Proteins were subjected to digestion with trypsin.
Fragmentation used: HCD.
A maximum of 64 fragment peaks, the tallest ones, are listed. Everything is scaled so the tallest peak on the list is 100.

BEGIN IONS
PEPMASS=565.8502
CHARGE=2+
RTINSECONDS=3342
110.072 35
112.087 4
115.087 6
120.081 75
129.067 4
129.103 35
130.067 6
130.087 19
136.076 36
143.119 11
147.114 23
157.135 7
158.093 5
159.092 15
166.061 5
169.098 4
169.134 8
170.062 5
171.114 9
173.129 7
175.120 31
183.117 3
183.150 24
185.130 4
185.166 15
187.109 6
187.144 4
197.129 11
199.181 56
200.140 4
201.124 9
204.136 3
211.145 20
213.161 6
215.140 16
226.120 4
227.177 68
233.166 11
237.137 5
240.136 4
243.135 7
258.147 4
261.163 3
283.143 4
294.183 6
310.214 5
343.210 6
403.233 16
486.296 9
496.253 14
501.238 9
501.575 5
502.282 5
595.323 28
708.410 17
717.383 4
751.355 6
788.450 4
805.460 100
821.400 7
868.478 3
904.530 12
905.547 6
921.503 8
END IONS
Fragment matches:
  175.120 y1 +R
  496.253 y4 +SAY
  595.323 y5 +V
  708.410 y6 +L
  805.460 y7 +P
  403.233 y7++
  904.530 y8 +V
  227.177 b2 +LL
  158.093 y1-NH3
  199.181 a2
  169.098 VS-H2O internal
  169.134 VP-CO internal
  183.150 PL-CO internal
  185.166 LV-CO internal
  187.109 VS internal
  197.129 VP internal
  211.145 PL internal
  213.161 LV internal
  240.136 VSA-H2O internal
  258.147 VSA internal
  310.214 LVP internal
  112.087 immonium R-NH3
  136.076 immonium Y
Best candidate: LLVPLVSAYR
Est. probability: 99%
Elemental formula: C54H91N13O13; Precursor error: -0.1 ppm; Matched intensity: 54%; Bonds covered: 6 of 9; Stretches of unproven order: S7-Y9